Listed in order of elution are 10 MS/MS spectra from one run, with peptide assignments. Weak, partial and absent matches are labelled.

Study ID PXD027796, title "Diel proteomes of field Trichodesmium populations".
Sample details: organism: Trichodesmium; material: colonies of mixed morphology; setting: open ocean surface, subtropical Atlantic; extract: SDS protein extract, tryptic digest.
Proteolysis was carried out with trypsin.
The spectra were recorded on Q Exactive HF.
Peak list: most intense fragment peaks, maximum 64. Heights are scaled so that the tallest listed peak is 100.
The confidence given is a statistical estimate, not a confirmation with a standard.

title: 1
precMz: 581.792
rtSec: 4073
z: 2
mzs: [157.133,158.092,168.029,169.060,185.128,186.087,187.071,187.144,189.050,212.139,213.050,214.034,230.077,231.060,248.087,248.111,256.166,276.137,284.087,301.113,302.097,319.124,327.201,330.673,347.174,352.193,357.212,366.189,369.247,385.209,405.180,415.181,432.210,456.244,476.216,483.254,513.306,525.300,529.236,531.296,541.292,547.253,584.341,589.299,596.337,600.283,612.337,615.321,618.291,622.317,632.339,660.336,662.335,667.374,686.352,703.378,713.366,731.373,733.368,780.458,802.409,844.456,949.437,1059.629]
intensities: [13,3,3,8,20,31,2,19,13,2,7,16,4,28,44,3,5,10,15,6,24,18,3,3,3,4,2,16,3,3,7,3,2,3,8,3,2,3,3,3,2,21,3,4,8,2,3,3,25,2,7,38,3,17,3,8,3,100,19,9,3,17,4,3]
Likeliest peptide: M(ox)KEAALAIAND, probability 0.85; or M(ox)KEAAIAIAND, probability 0.15
PTMs: oxidation on M1; Share of listed intensity explained: 72%; Neutral mass: 1161.569 Da; Specificity: one end was not made by the enzyme
Assigned peaks for the first candidate:
AL-28 internal 157.133
AN-28 internal 158.092
AL internal 185.128
AN internal 186.087
b2-64 212.139
y2-18 230.077
y2-17 231.060
y2 248.087
AAL internal 256.166
b2 276.137
y3-18 301.113
y3-17 302.097
y3 319.124
AALA internal 327.201
b6(2+) 330.673
b7(2+) 366.189
ALAI internal 369.247
EAAL internal 385.209
b3 405.180
y4-17 415.181
y4 432.210
b4 476.216
b5-64 483.254
b5 547.253
b6-64 596.337
a6 632.339
b6 660.336
b7-64 667.374
a7 703.378
b7-18 713.366
b7 731.373
b8-64 780.458
b8 844.456

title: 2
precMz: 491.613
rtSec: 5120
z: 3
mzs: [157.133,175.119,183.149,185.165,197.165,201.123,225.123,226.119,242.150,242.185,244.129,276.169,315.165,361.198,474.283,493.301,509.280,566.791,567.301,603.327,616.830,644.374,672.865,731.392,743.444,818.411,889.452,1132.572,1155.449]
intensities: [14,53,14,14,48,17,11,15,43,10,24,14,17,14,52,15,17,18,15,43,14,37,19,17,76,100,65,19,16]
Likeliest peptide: unassigned
Neutral mass: 1471.817 Da

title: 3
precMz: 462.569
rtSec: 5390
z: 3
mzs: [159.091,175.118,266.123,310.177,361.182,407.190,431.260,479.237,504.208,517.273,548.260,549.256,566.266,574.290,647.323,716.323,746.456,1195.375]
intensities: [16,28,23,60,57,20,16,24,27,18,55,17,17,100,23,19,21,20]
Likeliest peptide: (cam)-AHGGVSVFGGVGER, probability 0.55; or AH(cam)GGVSVFGGVGER, probability 0.15
Neutral mass: 1384.685 Da
Assigned peaks for the first candidate:
y1 175.118
b2 266.123
y3 361.182
b5 479.237
y5 517.273
b6-18 548.260
b6 566.266
y6 574.290
b7-18 647.323

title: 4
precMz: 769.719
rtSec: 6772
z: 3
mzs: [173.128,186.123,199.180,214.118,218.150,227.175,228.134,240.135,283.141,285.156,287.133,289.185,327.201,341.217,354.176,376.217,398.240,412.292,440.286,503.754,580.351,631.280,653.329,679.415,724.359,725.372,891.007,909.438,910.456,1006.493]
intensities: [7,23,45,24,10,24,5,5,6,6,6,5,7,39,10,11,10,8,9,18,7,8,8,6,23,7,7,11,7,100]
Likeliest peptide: IINIASVTGQMGN(deam)PGQANYSAAK with an M+1 precursor, probability 0.65; or IINIASVTGQ(deam)MGNPGQANYSAAK with an M+1 precursor, probability 0.20
Neutral mass: 2306.135 Da (M+1 peak)
Assigned peaks for the first candidate:
a2 199.180
y2 218.150
b2 227.175
IN internal 228.134
PGQ internal 283.141
TGQ internal 287.133
y3 289.185
b3 341.217
PGQA internal 354.176
y4 376.217
y10(2+) 503.754
PGQANY internal 631.280
y6 653.329
y7 724.359
y9 909.438
y10 1006.493

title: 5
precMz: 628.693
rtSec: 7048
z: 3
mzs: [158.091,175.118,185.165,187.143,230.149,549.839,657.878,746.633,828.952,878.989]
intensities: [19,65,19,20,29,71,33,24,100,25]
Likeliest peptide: KVNIDTDNRLAITAAIR, probability 0.85
PTMs: none; Share of listed intensity explained: 71%; Neutral mass: 1883.057 Da
Assigned peaks:
y1-17 158.091
y1 175.118
y10(2+) 549.839
y12(2+) 657.878
y15(2+) 828.952

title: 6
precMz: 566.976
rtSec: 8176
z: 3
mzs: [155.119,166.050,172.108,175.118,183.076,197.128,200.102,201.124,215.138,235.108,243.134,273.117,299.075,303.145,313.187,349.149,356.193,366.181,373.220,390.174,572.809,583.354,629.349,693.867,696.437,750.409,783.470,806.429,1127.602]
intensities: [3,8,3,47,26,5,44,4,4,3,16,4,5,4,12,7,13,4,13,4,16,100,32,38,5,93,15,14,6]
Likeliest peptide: AQLELSQVR(me)QEIDR, probability 0.15; or AQLELSQVRQE(me)IDR, probability 0.15
Neutral mass: 1697.906 Da
Assigned peaks for the first candidate:
a2 172.108
y1 175.118
b2-17 183.076
b2 200.102
LS internal 201.124
LE-28 internal 215.138
LE internal 243.134
y2-17 273.117
b3 313.187
y9(2+) 572.809
y10(2+) 629.349
y11(2+) 693.867
y12(2+) 750.409

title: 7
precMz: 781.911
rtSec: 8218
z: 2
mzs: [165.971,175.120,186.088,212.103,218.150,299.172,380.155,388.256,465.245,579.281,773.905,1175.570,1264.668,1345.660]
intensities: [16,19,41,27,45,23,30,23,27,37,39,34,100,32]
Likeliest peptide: QGLPNLAGSSIDAVAK with a sodium ion in place of a proton (+21.982 Da); the site is not settled, probability 0.40
Neutral mass: 1561.807 Da
Assigned peaks:
b2 186.088
PN internal 212.103
y2 218.150
b3 299.172
y4 388.256
b12 1175.570

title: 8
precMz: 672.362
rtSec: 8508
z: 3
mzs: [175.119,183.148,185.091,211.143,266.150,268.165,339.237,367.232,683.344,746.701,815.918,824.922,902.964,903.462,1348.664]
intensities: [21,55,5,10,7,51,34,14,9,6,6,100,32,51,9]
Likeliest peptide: PIGVPSVPYRLPGSQYER, probability 0.90
PTMs: none; Share of listed intensity explained: 97%; Neutral mass: 2014.064 Da
Assigned peaks:
y1 175.119
a2 183.148
PS internal 185.091
b2 211.143
b3 268.165
a4 339.237
b4 367.232
y11(2+) 683.344
y14-18(2+) 815.918
y14(2+) 824.922
y16(2+) 902.964
y16(2+) isotope 903.462
y11-17 1348.664

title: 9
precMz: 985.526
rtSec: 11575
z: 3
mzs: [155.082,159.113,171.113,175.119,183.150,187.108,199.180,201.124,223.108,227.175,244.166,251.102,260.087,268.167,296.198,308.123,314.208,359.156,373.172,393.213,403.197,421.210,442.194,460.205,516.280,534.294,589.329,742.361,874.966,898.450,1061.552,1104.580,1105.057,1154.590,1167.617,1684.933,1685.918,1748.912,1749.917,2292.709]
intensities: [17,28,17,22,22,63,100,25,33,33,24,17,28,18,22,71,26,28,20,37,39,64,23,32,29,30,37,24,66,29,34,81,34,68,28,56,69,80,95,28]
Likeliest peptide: LISYGIVSGDVTPIEEIGLVGVREM(ox)YK with an M+1 precursor, probability 0.90
PTMs: oxidation on M25; Share of listed intensity explained: 59%; Neutral mass: 2953.556 Da (M+1 peak)
Assigned peaks:
a2 199.180
b2 227.175
SGD internal 260.087
b3-18 296.198
SYG internal 308.123
b3 314.208
VSGD internal 359.156
GDVT internal 373.172
y3-64 393.213
y6(2+) 421.210
b5-18 516.280
b5 534.294
y5 742.361
y15(2+) 874.966
y7 898.450
b11 1104.580
y10 1167.617
y15-64 1684.933
y15 1748.912
y15 isotope 1749.917

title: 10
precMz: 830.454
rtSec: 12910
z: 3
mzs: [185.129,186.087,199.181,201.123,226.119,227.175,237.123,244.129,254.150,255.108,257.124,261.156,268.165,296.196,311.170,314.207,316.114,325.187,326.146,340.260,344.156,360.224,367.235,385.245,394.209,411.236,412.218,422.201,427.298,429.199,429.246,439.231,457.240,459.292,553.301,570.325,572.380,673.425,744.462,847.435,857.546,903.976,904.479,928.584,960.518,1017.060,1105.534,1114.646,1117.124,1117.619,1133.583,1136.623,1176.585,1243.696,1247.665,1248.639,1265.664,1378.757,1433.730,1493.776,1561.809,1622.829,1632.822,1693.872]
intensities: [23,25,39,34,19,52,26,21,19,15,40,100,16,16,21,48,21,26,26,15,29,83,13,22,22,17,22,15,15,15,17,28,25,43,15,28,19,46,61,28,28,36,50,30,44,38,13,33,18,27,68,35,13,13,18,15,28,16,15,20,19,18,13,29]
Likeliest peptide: AGQSLLIIAEDIEGEALATLVVNK with a sodium ion in place of a proton (+21.982 Da); the site is not settled, probability 0.90
Neutral mass: 2488.340 Da
Assigned peaks:
IA internal 185.129
GQ internal 186.087
LL-28 internal 199.181
SL internal 201.123
LL internal 227.175
y2-17 244.129
b3 257.124
y2 261.156
SLL-18 internal 296.196
SLL internal 314.207
EGE internal 316.114
b4-18 326.146
LLI internal 340.260
b4 344.156
y3 360.224
ATLV internal 385.245
IEGE internal 429.199
a5 429.246
b5-18 439.231
b5 457.240
y4 459.292
b6-17 553.301
b6 570.325
y5 572.380
y6 673.425
y7 744.462
y16(2+) 847.435
y8 857.546
y17(2+) 903.976
y17(2+) isotope 904.479
y9 928.584
y18(2+) 960.518
y19(2+) 1017.060
y11 1114.646
y21(2+) 1117.124
y21(2+) isotope 1117.619
b11 1133.583
y12 1243.696
y14 1493.776
y15 1622.829
b16 1632.822
y16 1693.872